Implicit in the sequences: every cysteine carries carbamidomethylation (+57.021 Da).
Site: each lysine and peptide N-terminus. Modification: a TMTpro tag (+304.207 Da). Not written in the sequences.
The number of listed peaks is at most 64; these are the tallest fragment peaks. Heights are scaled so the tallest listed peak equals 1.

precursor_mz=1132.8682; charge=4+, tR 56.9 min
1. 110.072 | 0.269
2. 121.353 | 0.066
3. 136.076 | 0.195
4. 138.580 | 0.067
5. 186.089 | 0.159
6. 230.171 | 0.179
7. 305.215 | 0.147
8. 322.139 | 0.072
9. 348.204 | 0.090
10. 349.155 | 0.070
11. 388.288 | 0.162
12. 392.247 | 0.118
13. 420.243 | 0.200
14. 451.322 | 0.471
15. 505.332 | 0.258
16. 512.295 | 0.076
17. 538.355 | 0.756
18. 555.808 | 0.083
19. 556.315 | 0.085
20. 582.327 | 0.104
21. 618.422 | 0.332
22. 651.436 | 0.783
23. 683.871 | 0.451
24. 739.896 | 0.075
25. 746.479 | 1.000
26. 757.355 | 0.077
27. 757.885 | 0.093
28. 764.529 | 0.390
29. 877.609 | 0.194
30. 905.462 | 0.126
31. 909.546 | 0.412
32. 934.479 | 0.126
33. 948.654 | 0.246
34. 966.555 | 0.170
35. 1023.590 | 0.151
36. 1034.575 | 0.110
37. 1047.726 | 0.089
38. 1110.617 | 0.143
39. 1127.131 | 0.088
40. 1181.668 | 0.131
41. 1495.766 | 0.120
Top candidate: SLLQYGGSANAESVQGVTPLHLAAQEGHTEMVALLLSK
Match probability: 90%
Alternatives: none
Mods: only the fixed ones
Chemical formula: C187[13C]14H329N49[15N]4O62S
Theoretical neutral mass: 4527.4292 Da
Intensity explained: 75%
Bond coverage: 17 of 37
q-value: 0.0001
Protein match: Ankyrin-1 (Ank1, Q02357)
Protein positions: 616-653
Residues whose order the peaks leave open: N10-E12, S13-M31
Peak identities: 110.072 -> immonium H, 136.076 -> immonium Y, 186.089 -> internal AN, 305.215 -> cleaved tag, 348.204 -> internal PLH, 349.155 -> internal QYG, 392.247 -> b1, 451.322 -> y1, 505.332 -> b2, 538.355 -> y2, 618.422 -> b3, 651.436 -> y3, 746.479 -> b4, 764.529 -> y4, 877.609 -> y5, 909.546 -> b5, 948.654 -> y6, 966.555 -> b6, 1023.590 -> b7, 1047.726 -> y7, 1110.617 -> b8, 1181.668 -> b9, 1495.766 -> b12

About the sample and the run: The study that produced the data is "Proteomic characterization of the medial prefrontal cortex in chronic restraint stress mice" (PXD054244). The sample was prepared from Mus musculus. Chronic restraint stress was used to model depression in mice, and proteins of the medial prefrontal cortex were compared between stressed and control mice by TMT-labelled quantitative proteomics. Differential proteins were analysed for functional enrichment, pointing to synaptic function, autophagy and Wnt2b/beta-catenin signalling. For digestion, trypsin was used. Acquired on Orbitrap Fusion Lumos.